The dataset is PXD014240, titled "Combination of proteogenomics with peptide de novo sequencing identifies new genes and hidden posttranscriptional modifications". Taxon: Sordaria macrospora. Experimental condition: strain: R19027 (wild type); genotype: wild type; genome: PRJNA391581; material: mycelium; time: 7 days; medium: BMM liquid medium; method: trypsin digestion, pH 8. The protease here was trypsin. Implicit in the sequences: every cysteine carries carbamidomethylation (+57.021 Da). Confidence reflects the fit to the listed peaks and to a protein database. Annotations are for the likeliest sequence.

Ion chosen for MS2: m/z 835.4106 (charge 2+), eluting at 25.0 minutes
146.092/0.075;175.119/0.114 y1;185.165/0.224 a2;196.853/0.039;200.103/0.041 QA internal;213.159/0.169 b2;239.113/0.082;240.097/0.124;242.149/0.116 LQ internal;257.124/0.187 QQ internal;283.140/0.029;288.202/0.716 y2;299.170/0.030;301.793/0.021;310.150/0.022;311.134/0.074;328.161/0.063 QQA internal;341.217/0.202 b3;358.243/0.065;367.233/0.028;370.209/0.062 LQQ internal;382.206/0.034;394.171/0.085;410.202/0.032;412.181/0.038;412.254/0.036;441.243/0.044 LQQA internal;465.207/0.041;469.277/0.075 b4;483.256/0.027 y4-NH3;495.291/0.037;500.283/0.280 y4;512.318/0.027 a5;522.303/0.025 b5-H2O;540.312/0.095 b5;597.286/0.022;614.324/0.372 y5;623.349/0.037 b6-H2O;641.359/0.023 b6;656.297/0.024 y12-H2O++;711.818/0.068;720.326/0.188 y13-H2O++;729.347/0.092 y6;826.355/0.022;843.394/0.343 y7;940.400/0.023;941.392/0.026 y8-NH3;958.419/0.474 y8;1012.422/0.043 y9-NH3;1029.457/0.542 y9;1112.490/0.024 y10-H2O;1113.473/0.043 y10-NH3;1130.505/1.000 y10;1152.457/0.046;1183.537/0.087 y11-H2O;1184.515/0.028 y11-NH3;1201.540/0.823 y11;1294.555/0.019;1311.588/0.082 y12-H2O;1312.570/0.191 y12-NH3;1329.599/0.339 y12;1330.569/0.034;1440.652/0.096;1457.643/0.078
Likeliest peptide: VLQQATADNDNPDIR
Certainty: 99%
Mass error: -0.0 ppm | Explained intensity: 85% | Bonds covered: 12 of 14 | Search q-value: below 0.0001 | Species: Sordaria macrospora